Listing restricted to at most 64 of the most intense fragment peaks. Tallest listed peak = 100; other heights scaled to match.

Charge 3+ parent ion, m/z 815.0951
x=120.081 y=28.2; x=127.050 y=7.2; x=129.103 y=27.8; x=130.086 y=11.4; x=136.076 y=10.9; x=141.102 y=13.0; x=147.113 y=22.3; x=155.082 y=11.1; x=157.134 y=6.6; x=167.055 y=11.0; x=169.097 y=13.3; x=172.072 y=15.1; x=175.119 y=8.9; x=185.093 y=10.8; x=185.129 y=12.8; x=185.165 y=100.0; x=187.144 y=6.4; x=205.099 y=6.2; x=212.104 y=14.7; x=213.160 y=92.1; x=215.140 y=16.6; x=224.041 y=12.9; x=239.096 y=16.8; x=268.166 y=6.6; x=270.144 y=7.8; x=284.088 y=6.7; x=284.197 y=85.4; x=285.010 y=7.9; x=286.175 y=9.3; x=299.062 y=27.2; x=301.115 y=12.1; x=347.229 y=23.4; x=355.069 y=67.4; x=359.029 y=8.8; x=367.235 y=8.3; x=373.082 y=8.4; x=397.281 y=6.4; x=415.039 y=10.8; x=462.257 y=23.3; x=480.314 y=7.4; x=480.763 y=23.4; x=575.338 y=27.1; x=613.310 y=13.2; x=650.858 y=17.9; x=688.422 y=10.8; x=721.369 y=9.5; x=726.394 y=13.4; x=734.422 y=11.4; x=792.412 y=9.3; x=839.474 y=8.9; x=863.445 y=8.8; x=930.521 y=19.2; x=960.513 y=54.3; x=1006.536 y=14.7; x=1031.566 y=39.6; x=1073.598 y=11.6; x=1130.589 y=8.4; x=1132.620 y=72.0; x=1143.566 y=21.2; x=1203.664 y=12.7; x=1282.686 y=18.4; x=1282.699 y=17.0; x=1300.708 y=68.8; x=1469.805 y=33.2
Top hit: VIALTFDDGPNPATTNQILDSLK [99%]
PTMs: none
Molecular formula: C108H175N27O37
Matched intensity: 63%
Bond coverage: 13 of 22
Protein match: Peptidoglycan-N-acetylmuramic acid deacetylase PdaC (pdaC, O34798)
Taxon: Bacillus subtilis
Order taken from the database: V1-I2, T5-N11, N16-Q17, S21-L22
Explained peaks:
147.11 y1
347.23 y3
462.26 y4
575.34 y5
688.42 y6
930.52 y8
1031.57 y9
1132.62 y10
1203.66 y11
1300.71 y12
650.86 y12^2
213.16 b2
284.20 b3
397.28 b4
1143.57 b11
129.10 y1-18
130.09 y1-17
1282.70 y12-18
480.31 b5-18
185.17 a2
141.10 PA-28 internal
155.08 GP internal
157.13 IA-28 internal
169.10 PA internal
185.13 IA internal
187.14 LT-28 internal
212.10 PN internal
215.14 LT internal
268.17 ALT-18 internal
270.14 PAT internal
286.18 ALT internal
120.08 imm(F)

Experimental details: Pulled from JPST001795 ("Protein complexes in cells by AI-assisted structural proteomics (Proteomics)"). Source species: Bacillus subtilis subsp. subtilis str. 168. Sample details: strain: 168. For digestion, trypsin was used. Instrument = Q Exactive.